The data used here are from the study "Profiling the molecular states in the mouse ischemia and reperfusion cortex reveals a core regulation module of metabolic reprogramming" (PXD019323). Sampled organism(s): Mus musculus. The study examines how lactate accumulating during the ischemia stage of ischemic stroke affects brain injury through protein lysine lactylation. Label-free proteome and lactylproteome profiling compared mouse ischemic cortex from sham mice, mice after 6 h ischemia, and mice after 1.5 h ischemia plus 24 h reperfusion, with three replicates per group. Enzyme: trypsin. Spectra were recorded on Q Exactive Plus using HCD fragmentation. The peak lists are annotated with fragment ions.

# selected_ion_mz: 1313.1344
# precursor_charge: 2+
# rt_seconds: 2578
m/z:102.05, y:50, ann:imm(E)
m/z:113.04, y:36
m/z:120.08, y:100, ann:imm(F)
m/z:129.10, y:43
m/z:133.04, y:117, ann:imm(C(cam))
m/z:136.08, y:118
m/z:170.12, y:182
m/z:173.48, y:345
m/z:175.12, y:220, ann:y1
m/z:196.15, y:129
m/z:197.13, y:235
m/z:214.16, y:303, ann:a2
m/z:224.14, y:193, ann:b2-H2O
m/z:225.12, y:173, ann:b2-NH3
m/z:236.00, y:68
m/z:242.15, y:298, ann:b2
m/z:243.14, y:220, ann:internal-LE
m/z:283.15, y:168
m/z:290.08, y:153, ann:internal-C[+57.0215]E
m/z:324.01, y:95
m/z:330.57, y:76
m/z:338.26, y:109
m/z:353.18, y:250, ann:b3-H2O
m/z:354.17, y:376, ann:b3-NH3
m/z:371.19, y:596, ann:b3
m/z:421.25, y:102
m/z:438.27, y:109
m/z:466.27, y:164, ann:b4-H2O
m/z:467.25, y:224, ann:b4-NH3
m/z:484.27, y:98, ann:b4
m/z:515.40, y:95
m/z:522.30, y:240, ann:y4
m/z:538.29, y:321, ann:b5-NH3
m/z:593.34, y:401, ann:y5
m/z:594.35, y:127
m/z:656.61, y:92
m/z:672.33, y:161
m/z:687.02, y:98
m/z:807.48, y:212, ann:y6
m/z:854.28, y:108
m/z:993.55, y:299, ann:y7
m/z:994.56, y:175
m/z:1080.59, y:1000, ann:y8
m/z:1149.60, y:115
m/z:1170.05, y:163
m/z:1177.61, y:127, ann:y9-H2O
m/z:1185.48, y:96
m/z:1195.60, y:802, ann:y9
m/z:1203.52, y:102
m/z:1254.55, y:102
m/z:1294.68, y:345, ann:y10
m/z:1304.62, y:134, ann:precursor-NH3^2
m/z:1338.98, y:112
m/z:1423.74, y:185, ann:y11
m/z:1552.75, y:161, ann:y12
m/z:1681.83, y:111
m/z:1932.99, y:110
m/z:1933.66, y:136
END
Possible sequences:
1) QLELAC[+57.0215]ETQEEVDSWK[+86.0368]ASFLR	fairly confident, 90%
PTMs: carbamidomethylation on C6 and hydroxyisobutyrylation on K16; Theoretical neutral mass: 2624.2428 Da; Share of listed intensity explained: 68%; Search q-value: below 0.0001; Protein: Dynamin-1 (Dnm1, P39053); Measured neutral mass: 2624.254 Da; Residues the ladder does not order: Q1-L2, A5-Q9, S18-L20